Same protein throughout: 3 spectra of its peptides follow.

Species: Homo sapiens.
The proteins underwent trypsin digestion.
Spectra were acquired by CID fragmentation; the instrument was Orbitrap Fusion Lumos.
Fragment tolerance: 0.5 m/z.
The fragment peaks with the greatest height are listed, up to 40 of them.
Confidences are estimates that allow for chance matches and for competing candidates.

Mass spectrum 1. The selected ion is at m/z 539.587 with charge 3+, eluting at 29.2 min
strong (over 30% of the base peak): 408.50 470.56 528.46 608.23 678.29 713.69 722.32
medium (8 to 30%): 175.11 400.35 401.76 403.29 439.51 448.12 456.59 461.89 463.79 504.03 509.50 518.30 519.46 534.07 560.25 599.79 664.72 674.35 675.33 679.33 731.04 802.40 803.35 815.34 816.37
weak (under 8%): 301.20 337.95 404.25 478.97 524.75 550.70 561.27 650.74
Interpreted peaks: 175.11 -> y1; 301.20 -> b1; 400.35 -> b2; 401.76 -> b5++; 403.29 -> y3; 404.25 -> y3 13C; 408.50 -> y6++; 470.56 -> b6++; 518.30 -> y4; 519.46 -> y4 13C; 550.70 -> b7++; 560.25 -> b3; 561.27 -> b3 13C; 608.23 -> b8++; 664.72 -> b9++; 674.35 -> b4; 675.33 -> b4 13C; 678.29 -> y5; 679.33 -> y5 13C; 722.32 -> b10++; 802.40 -> b5; 803.35 -> b5 13C; 815.34 -> y6; 816.37 -> y6 13C
Peptide call: (+229.16)-AVC(+57.02)NQHC(+57.02)DIDR
Reliability: almost certain, 99%
Could also be: -

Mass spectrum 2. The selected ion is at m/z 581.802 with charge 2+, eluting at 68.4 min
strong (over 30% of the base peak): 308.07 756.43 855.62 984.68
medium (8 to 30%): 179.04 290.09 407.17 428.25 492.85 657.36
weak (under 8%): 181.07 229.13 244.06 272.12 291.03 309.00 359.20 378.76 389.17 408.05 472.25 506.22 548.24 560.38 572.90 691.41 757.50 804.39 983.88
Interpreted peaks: 179.04 -> y1; 290.09 -> y2-H2O; 308.07 -> y2; 359.20 -> b1; 389.17 -> y3-H2O; 407.17 -> y3; 408.05 -> y3 13C; 472.25 -> b2; 506.22 -> y4; 572.90 -> parent-H2O++; 657.36 -> b4; 756.43 -> b5; 757.50 -> b5 13C; 855.62 -> b6; 984.68 -> b7
Peptide call: (+229.16)-ELGQVVEC(+57.02)
Reliability: almost certain, 99%
Could also be: -

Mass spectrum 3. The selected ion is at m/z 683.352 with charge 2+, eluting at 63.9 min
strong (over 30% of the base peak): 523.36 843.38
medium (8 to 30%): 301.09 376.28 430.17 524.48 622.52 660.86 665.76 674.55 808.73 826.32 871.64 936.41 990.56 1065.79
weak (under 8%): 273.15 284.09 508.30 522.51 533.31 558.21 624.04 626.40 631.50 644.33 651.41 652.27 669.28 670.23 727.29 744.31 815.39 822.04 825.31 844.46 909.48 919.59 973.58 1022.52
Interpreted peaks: 273.15 -> a2; 284.09 -> b2-NH3; 301.09 -> b2; 376.28 -> y1; 430.17 -> b3; 523.36 -> y2; 524.48 -> y2 13C; 533.31 -> y7++; 558.21 -> b4; 622.52 -> y3; 626.40 -> y8++; 669.28 -> b5-H2O; 674.55 -> parent-H2O++; 727.29 -> b6-NH3; 744.31 -> b6; 815.39 -> a7; 825.31 -> b7-H2O; 826.32 -> b7-NH3; 843.38 -> b7; 844.46 -> b7 13C; 919.59 -> y6-NH3; 936.41 -> y6; 990.56 -> b8; 1065.79 -> y7
Peptide call: NWEQEGVFK(+229.16)
Reliability: almost certain, 99%
Could also be: -

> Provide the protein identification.
Mucin-5B (MUC5B, Q9HC84).